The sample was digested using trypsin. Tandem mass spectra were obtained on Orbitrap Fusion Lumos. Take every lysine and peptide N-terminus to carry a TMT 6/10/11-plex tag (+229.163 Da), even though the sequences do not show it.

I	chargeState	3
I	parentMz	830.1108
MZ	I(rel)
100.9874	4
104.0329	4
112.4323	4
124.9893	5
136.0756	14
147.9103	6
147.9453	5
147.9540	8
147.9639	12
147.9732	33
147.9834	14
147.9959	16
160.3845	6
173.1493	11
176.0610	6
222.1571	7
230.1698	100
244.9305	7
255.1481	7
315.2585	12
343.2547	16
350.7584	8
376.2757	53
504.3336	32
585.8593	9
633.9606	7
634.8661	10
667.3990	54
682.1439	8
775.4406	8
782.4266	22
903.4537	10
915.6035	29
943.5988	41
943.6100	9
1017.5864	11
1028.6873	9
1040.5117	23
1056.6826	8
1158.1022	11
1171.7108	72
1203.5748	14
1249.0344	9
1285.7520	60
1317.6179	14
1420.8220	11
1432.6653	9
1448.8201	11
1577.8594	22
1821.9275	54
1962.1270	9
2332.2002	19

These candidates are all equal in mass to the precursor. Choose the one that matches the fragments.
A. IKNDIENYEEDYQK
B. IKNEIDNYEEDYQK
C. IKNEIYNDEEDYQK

Option B: IKNEIDNYEEDYQK.

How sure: very high, 99%
Identified fragments:
136.0756: imm. Y
230.1698: tag ion
315.2585: a1
343.2547: b1
350.7584: b2++
376.2757: y1
504.3336: y2
634.8661: b7-NH3++
667.3990: y3
782.4266: y4
915.6035: a4
943.5988: b4
1028.6873: a5
1040.5117: y6
1056.6826: b5
1171.7108: b6
1203.5748: y7
1285.7520: b7
1317.6179: y8
1420.8220: a8
1448.8201: b8
1577.8594: b9
1821.9275: b11